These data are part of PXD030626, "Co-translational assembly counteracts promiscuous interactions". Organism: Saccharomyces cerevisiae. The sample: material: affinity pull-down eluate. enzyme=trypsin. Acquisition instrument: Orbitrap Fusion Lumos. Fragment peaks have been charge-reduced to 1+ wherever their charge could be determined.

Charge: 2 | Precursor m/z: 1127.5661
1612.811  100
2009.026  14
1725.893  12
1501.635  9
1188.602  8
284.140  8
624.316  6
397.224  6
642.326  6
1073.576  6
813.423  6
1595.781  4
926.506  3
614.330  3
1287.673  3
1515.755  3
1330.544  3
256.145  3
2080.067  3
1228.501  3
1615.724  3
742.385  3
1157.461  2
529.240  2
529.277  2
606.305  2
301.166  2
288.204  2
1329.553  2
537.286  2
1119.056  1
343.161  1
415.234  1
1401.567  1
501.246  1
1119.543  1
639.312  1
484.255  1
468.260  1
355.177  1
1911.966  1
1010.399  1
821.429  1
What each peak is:
529.28,y5+
742.39,y7+ +NV
813.42,y8+ +A
926.51,y9+ +I
1073.58,y10+ +F
537.29,y10++
1188.60,y11+ +D
1287.67,y12+ +V
1515.76,y14+ +NN
1612.81,y15+ +P
1911.97,y17+ +WL
2009.03,y18+ +P
2080.07,y19+ +A
343.16,b4+
529.24,b5+ +W
642.33,b6+ +L
415.23,y4-NH3+
1595.78,y15-NH3+
624.32,b6-H2O+
501.25,a5+
614.33,a6+
1119.06,precursor-NH3++
256.15,int. PW-CO
284.14,int. PW
355.18,int. APW
397.22,int. PWL
468.26,int. APWL
First choice: SSAPWLPNNVDFIANVN(-17.03)GISR 40% / SSAPWLPNNVDFIAN(-17.03)VNGISR 10%
Observed mass: 2253.118 Da